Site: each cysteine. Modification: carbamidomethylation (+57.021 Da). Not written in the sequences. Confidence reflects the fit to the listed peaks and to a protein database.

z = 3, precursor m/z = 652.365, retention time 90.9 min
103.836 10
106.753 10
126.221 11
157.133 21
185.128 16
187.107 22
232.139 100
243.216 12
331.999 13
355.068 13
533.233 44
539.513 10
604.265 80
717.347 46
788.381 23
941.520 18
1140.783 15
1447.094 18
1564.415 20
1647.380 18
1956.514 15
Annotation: y2 +GR at 232.14; y5 +GED at 533.23; y6 +A at 604.27; y7 +L at 717.35; y8 +A at 788.38; b9 at 941.52; int. IA-CO at 157.13; int. IA at 185.13
Top candidate: ISEINLITGIIALAGEDGR (confidence 90%)
Theoretical neutral mass: 1954.0735 Da; Explained intensity: 65%; Backbone bonds with an ion: 6 of 18; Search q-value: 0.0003; Measured neutral mass: 1954.073 Da; Order not fixed by the main ion series: I1-G9, G15-D17, G18-R19

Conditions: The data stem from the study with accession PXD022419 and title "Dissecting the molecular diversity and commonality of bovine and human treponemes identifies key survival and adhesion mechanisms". Digest: trypsin. Spectra from Q Exactive.